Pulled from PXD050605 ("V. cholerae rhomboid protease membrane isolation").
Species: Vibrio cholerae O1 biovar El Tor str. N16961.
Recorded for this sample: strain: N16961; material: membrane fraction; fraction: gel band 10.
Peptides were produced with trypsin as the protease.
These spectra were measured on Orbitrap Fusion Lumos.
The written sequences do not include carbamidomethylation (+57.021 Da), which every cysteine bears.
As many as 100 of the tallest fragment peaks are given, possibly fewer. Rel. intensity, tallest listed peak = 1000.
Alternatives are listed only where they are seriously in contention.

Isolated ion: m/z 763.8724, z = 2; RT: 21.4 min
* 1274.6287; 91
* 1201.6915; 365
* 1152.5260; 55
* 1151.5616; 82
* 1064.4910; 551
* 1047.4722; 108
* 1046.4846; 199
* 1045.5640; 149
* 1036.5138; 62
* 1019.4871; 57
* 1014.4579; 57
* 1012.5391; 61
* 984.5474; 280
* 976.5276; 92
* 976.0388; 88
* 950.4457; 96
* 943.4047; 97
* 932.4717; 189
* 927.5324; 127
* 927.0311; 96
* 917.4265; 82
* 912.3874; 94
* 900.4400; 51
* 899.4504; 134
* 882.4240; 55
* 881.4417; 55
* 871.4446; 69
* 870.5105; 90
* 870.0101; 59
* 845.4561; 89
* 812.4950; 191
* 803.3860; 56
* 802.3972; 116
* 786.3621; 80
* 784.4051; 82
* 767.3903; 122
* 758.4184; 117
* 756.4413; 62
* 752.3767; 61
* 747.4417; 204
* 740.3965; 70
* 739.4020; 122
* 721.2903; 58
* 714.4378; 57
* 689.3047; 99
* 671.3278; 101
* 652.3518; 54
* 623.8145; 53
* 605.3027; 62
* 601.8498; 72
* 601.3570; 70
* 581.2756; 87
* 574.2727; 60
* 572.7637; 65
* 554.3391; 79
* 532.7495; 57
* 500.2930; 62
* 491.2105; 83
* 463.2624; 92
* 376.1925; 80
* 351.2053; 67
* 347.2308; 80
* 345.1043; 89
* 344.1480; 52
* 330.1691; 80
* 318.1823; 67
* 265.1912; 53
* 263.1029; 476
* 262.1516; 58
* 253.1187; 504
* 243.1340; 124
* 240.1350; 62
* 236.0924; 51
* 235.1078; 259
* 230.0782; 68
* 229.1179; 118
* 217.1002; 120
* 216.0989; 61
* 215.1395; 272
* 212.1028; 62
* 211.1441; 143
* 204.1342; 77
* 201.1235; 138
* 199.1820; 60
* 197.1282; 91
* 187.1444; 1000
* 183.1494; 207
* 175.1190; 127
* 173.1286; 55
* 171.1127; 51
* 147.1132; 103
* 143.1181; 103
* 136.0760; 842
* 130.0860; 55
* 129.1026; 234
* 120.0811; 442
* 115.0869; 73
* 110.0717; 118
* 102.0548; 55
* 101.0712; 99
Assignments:
- 136.0760: imm. Y
- 1064.4910: b_9
- 253.1187: y_2
- 263.1029: b_2
- 120.0811: imm. F
- 235.1078: a_2
- 1046.4846: b_9-H2O
- 1047.4722: b_9-NH3
- 950.4457: b_8
- 463.2624: y_4
- 1274.6287: b_11
- 581.2756: b_10^2
- 491.2105: b_4
- 1151.5616: y_10
- 376.1925: b_3
- 330.1691: internal-IDT
- 572.7637: b_10-NH3^2
- 532.7495: b_9^2
- 102.0548: imm. E
- 623.8145: y_11-H2O^2
- 344.1480: internal-DID
Best match: FDIDTEKTNPLYA
Estimated probability: 99%
Alternative assignments: none found
Modified residues: none
Formula: C69H103N15O24
Matched intensity: 33%
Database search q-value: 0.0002
Organism: Vibrio cholerae
Observed mass: 1525.730 Da
Order not fixed by the main ion series: F1-D2, T5-T8, Y12-A13